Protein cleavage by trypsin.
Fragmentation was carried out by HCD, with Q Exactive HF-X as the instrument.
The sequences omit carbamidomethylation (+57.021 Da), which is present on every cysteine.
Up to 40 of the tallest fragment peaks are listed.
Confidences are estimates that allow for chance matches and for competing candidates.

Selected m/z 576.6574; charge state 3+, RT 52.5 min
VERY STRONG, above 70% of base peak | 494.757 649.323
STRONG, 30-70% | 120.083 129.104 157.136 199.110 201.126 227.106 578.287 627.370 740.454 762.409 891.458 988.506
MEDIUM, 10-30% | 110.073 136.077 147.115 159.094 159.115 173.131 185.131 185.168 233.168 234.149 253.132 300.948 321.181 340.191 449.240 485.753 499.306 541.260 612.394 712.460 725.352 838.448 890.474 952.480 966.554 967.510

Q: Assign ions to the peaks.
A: {"147.115": "y1", "234.149": "y2", "321.181": "y3", "449.240": "y4", "578.287": "y5", "649.323": "y6", "762.409": "y7", "891.458": "y8", "988.506": "y9", "494.757": "y9++", "627.370": "b6", "740.454": "b7", "966.554": "b9", "129.104": "y1-H2O", "485.753": "y9-H2O++", "712.460": "a7", "157.136": "int(IA-CO)", "185.131": "int(IA)", "199.110": "int(PE-CO)", "227.106": "int(PE)", "340.191": "int(LPE)", "159.094": "imm. W"}

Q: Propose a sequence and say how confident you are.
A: AKWAGLLPEIAEQSSK (prob. 99%)

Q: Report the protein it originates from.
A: Ribonuclease R (rnr, A0AAW9JXW4, Carnobacterium maltaromaticum), residues 599 to 614.

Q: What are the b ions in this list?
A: b6, b7 and b9.

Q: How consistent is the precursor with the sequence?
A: The calculated m/z comes out at 576.6491, for an error of +14.4 ppm.